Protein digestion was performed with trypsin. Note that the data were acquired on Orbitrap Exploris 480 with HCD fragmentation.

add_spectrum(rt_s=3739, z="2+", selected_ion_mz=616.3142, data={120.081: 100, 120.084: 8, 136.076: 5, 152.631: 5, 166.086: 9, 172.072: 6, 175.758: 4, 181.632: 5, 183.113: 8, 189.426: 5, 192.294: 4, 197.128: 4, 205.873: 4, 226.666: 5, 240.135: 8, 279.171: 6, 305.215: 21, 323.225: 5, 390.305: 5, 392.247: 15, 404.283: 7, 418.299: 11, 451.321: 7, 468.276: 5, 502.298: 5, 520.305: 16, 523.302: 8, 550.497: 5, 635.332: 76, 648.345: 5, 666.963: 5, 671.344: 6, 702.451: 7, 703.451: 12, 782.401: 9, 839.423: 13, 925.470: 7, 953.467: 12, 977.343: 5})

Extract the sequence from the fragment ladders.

A precursor at m/z 616.3142 with charge 2+ means a neutral mass of 1230.614 Da.

b ions: N-terminus first, starting mass one proton (1.007):
b1 392.247: +391.240 = S with the terminal +304.21
b2 520.305: +128.058 = Q
b3 635.332: +115.027 = D
b4 782.401: +147.069 = F
b5 839.423: +57.022 = G
b6 953.467: +114.044 = N
MH+ - H2O - last b ion: 260.14 = a mass that would fit F + L/I

Result: [+304.2071]-SQDFGN[260.14 Da], incomplete where a mass is shown.

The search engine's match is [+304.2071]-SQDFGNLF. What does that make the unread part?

The gap of 260.14 is LF, calculated 260.152.
The whole peptide comes to 1230.621 Da, against 1230.614 measured.

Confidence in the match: 99%
Marked peaks:
* 120.081 = imm. F
* 166.086 = y1
* 172.072 = internal-GN
* 279.171 = y2
* 305.215 = whole tag
* 392.247 = b1
* 502.298 = b2-H2O
* 520.305 = b2
* 635.332 = b3
* 782.401 = b4
* 839.423 = b5
* 925.470 = a6
* 953.467 = b6